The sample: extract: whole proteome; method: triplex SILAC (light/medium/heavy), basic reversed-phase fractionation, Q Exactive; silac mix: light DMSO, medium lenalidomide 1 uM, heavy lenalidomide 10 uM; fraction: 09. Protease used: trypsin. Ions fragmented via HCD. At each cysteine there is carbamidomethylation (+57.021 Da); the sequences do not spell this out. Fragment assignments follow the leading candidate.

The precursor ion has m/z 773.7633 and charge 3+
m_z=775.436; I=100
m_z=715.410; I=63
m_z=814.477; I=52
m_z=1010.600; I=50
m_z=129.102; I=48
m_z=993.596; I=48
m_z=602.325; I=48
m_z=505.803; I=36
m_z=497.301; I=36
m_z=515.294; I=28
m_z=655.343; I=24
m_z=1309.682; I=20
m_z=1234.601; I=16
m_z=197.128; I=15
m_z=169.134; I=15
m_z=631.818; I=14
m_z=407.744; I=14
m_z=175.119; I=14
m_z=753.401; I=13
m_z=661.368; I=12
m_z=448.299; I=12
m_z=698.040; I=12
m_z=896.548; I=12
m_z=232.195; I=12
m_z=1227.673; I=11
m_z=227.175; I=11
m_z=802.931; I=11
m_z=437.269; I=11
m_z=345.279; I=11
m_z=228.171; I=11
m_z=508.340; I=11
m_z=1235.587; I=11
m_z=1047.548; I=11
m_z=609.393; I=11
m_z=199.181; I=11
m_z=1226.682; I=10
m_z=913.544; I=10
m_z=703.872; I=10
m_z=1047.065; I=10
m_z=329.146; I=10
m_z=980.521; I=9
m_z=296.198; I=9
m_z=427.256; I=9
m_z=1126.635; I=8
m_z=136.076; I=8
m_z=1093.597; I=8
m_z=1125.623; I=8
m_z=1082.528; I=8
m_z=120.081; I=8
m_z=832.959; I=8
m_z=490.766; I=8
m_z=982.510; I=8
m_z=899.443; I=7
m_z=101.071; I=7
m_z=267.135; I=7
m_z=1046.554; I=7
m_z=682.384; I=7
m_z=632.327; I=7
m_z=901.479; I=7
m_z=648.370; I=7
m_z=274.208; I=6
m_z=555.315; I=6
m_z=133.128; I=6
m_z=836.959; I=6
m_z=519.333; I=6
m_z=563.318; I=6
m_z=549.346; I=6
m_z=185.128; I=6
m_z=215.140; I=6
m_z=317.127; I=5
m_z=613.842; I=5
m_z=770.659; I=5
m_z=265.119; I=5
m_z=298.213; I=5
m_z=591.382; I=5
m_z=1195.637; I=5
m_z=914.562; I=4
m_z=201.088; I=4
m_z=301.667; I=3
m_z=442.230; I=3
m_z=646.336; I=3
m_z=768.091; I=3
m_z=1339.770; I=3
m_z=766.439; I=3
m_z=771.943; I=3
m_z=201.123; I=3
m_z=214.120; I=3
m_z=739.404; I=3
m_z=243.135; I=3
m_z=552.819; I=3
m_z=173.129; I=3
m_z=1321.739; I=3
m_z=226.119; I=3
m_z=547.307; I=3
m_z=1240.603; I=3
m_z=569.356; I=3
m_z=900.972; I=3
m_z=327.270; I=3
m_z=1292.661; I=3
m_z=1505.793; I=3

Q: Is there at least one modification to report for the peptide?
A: Negative.

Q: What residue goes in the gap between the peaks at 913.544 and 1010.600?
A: Spacing 97.056 -> proline (P), residue mass 97.053.

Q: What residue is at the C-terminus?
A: R, that is, arginine.

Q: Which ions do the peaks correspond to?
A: 175.119 -> y1 | 515.294 -> y4 | 602.325 -> y5 | 301.667 -> y5^2 | 715.410 -> y6 | 814.477 -> y7 | 407.744 -> y7^2 | 913.544 -> y8 | 1010.600 -> y9 | 505.803 -> y9^2 | 1125.623 -> y10 | 563.318 -> y10^2 | 1226.682 -> y11 | 613.842 -> y11^2 | 1339.770 -> y12 | 900.972 -> y16^2 | 982.510 -> y17^2 | 1046.554 -> y18^2 | 698.040 -> y18^3 | 228.171 -> b2 | 519.333 -> b4 | 648.370 -> b5 | 980.521 -> b8 | 490.766 -> b8^2 | 1093.597 -> b9 | 547.307 -> b9^2 | 1309.682 -> b11 | 655.343 -> b11^2 | 703.872 -> b12^2 | 1505.793 -> b13 | 753.401 -> b13^2 | 802.931 -> b14^2 | 1321.739 -> y12-18 | 661.368 -> y12-18^2 | 1292.661 -> b11-17 | 646.336 -> b11-18^2 | 768.091 -> parent-17^3 | 169.134 -> internal PV-28 | 173.129 -> internal LS-28 | 197.128 -> internal PV | 201.123 -> internal LS | 215.140 -> internal IT | 296.198 -> internal PVV | 101.071 -> immonium Q | 120.081 -> immonium F | 136.076 -> immonium Y | 901.479 -> y16^2 iso1 | 1047.065 -> y18^2 iso1 | 1126.635 -> y10 iso1

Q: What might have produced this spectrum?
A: VKKYEQGFITDPVVLSPKDR
Reliability: 99%
Other possibilities: n/a